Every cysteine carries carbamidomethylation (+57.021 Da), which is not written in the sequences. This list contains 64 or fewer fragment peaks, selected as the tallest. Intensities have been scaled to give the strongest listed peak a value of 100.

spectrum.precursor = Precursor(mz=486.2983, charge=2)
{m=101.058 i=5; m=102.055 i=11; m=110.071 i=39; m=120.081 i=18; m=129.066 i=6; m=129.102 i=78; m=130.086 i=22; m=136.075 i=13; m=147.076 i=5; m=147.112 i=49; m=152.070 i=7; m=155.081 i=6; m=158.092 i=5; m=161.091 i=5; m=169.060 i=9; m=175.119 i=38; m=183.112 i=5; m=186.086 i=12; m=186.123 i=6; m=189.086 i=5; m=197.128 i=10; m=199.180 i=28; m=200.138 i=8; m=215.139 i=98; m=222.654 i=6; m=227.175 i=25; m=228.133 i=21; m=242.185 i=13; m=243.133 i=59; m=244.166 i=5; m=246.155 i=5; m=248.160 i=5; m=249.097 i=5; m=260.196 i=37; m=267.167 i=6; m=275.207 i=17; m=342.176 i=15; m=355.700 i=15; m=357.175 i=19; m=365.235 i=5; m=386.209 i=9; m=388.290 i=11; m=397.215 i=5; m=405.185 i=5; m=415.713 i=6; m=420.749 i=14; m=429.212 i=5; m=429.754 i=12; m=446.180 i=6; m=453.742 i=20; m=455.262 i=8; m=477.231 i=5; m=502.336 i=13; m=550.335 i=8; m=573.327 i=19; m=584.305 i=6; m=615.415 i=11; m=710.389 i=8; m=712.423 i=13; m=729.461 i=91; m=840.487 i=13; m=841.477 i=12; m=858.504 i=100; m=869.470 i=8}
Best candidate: IENLNLKK [confident]
Modifications: none
Calculated mass: 970.5811 Da
Error: +0.9 ppm
Share of listed intensity explained: 61%
Backbone bonds with an ion: 7 of 7
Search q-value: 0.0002
From protein: Small ribosomal subunit protein uS19c (rps19, P06377)
Protein positions: 19-26
Neutral mass: 970.582 Da
Residues whose order the peaks leave open: none
Annotation: imm E at 102.06, y1-H2O at 129.10, y1-NH3 at 130.09, y1 at 147.11, internal NL-CO at 200.14, a2 at 215.14, internal NL at 228.13, internal LK at 242.19, b2 at 243.13, y2 at 275.21, internal NLN at 342.18, b3 at 357.18, y6++ at 365.24, y3 at 388.29, y7-H2O++ at 420.75, y7++ at 429.75, internal NLNL at 455.26, y4 at 502.34, b5 at 584.31, y5 at 615.42, y6 at 729.46, y7-H2O at 840.49, y7-NH3 at 841.48, y7 at 858.50

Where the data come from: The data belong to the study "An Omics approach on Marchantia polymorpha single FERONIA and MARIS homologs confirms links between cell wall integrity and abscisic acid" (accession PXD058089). Taxonomy: Marchantia polymorpha. Sample details: run type: fraction series; material: thallus with rhizoids; pooled conditions: Tak-1, Tak-2, Mpfer-1, Mpmri-1; extract: strong cation exchange fractionation; fraction: SCX fraction 8. Proteins were subjected to digestion with trypsin. Data were collected with HCD fragmentation on Q Exactive Plus.